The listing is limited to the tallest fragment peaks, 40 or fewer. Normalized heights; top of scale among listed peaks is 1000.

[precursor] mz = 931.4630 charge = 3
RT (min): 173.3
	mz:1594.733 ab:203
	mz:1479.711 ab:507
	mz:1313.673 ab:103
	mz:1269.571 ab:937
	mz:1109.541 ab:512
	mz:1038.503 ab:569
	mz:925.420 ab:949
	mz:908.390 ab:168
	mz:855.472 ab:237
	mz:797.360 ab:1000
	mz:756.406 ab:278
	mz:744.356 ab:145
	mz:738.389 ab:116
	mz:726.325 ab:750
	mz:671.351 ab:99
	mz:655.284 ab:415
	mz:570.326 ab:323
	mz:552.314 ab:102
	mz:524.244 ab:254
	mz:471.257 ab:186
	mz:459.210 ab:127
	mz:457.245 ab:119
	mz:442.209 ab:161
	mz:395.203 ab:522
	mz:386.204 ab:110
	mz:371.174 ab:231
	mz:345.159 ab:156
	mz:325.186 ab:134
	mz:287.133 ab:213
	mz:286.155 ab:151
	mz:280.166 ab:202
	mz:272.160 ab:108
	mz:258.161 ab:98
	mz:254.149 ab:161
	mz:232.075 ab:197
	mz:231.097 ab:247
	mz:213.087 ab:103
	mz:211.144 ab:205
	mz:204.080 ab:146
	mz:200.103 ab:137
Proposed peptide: ALSAQVWVTEIDPIC[Carbamidomethyl]ALQAAMEGYR (confident, 99%)
Modified residues: carbamidomethylation on C15
Elemental formula: C123H194N32O38S2
Order not shown by the fragments: A1-S3, A4-Q5, T9-I11, P13-I14, G23-R25
Fragment matches: 395.20 (y3), 524.24 (y4), 655.28 (y5), 726.33 (y6), 797.36 (y7), 925.42 (y8), 1038.50 (y9), 1109.54 (y10), 1269.57 (y11), 1479.71 (y13), 1594.73 (y14), 272.16 (b3), 471.26 (b5), 570.33 (b6), 756.41 (b7), 855.47 (b8), 1313.67 (b12), 908.39 (y8-NH3), 254.15 (b3-H2O), 325.19 (b4-H2O), 552.31 (b6-H2O), 738.39 (b7-H2O), 200.10 (AQ internal), 204.08 (C[Carbamidomethyl]A-CO internal), 211.14 (PI internal), 213.09 (DP internal), 231.10 (TE internal), 232.08 (C[Carbamidomethyl]A internal), 258.16 (VW-CO internal), 286.16 (VW internal), 287.13 (SAQ internal), 345.16 (IC[Carbamidomethyl]A internal), 371.17 (PIC[Carbamidomethyl] internal), 386.20 (SAQV internal), 442.21 (PIC[Carbamidomethyl]A internal), 459.21 (TEID internal)

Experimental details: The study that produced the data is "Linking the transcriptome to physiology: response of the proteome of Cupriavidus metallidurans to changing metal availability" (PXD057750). Sample organism: Cupriavidus metallidurans CH34. Conditions of this sample: medium: Tris-buffered mineral salt medium with sodium gluconate. Cleavage enzyme: trypsin. The mass spectrometer used was Orbitrap Exploris 480, with HCD as the fragmentation method.